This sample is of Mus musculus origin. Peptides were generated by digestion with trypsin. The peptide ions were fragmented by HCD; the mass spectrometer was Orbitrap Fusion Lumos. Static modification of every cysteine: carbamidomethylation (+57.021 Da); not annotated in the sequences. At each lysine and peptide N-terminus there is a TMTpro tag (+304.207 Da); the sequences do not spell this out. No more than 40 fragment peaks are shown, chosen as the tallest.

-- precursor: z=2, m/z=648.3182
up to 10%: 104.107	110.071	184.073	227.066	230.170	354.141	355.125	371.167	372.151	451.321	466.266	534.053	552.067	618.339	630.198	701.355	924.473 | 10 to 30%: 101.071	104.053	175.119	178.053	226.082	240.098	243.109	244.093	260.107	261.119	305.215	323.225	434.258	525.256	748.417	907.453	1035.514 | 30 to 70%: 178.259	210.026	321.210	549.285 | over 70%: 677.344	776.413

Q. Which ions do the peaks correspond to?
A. 677.34 (b3) | 776.41 (b4) | 549.29 (b2) | 748.42 (a4) | 907.45 (b5) | 243.11 (y2-H2O) | 244.09 (y2-NH3) | 104.05 (immonium M) | 260.11 (int(MQ)) | 434.26 (b1) | 101.07 (immonium Q) | 305.22 (tag ion) | 261.12 (y2) | 1035.51 (b6) | 371.17 (y3-H2O) | 372.15 (y3-NH3)

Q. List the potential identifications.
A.
#1 EDQVMQQN	99%

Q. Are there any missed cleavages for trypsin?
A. None present.

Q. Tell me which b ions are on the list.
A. b1, b2, b3, b4, b5 and b6.

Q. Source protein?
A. Myosin-6 (Myh6, Q02566), residues 73 to 80 (not unique: other genes encoding it, 1).